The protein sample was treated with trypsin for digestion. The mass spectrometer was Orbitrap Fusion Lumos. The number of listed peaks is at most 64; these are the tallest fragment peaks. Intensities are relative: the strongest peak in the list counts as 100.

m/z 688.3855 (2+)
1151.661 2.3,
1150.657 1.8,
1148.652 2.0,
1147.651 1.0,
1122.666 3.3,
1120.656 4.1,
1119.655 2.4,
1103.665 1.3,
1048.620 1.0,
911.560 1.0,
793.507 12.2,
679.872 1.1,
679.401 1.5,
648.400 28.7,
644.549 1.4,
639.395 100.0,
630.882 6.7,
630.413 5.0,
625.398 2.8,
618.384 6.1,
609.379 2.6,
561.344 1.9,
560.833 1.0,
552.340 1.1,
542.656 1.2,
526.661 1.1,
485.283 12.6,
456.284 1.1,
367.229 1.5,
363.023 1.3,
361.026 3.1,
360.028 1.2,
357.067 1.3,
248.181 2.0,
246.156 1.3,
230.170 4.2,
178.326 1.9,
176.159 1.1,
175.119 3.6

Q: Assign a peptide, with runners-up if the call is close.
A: [+229.1629]-HK[+229.1629]S[+79.9663]PAAAR - very high, 98%

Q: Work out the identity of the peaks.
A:
175.119  y1
230.170  tag ion
246.156  y2
367.229  b1
456.284  y7-H3PO4 2+
485.283  y5
552.340  b7-H3PO4 2+
639.395  prec-H3PO4 2+
679.872  prec-NH3 2+
793.507  b3-H3PO4
911.560  y7-H3PO4
1103.665  b7-H3PO4